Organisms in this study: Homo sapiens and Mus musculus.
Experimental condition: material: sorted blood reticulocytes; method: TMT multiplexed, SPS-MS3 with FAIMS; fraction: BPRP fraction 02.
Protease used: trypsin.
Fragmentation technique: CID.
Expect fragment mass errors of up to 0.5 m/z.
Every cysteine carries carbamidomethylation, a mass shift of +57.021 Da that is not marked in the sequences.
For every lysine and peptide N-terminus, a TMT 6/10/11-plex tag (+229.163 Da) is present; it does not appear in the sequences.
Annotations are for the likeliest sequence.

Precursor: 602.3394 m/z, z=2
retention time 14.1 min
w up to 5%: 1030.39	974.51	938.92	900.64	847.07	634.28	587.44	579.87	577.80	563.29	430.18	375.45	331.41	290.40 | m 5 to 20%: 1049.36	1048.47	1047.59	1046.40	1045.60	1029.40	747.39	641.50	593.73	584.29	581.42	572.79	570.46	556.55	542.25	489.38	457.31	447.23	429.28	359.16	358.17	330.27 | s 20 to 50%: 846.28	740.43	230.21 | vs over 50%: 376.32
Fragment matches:
* 563.29 = y4
* 634.28 = y5
* 747.39 = y6
* 846.28 = y7
* 358.17 = b1
* 457.31 = b2
* 570.46 = b3
* 641.50 = b4
* 740.43 = b5
* 900.64 = b6
* 1029.40 = b7
* 447.23 = y3-17
* 330.27 = a1
* 429.28 = a2
* 542.25 = a3
* 1030.39 = b7+i
Top hit: QVIAVCER, 99%
Elemental formula: C48[13C]4H91N14[15N]O15S
Mass error: -0.2 ppm
Cleavages seen: 7 of 7
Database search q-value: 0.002
Protein: Vacuolar protein sorting-associated protein 11 homolog (Vps11, Q91W86)
Residues: 704-711
Order not fixed by the main ion series: none